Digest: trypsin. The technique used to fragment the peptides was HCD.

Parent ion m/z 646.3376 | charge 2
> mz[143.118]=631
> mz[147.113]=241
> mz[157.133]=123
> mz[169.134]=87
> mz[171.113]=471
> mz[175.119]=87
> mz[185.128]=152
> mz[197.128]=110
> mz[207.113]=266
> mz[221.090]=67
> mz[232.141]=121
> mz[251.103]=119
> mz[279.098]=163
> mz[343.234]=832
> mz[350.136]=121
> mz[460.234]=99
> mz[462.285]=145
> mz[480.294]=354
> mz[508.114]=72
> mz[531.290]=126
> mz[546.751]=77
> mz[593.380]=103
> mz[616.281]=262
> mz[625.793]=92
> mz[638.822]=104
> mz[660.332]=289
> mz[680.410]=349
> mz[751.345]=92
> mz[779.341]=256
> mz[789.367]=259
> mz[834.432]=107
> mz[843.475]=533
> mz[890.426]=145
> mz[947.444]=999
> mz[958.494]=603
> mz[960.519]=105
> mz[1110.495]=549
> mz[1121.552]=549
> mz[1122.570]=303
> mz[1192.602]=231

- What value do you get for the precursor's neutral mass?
  By the relation M = (m/z − 1.00728) × 2, M is 1290.661 Da.

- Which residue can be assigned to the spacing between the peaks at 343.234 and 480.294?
  The gap is 137.060, which matches histidine (H), residue mass 137.059.

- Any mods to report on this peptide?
  No modification to report.

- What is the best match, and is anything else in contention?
  1) VAYDYSIHPVK 99%

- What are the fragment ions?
  a2: 143.118
y1: 147.113
int(PV-CO): 169.134
b2: 171.113
int(PV): 197.128
int(YS): 251.103
int(YD): 279.098
y3: 343.234
int(AYD): 350.136
y4-H2O: 462.285
y4: 480.294
y5: 593.380
y6: 680.410
y7: 843.475
y8: 958.494
y9: 1121.552
y10: 1192.602

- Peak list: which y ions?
  y1, y3, y4, y5, y6, y7, y8, y9 and y10.

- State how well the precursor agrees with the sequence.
  m/z (calc) = 646.3377; error = -0.1 ppm.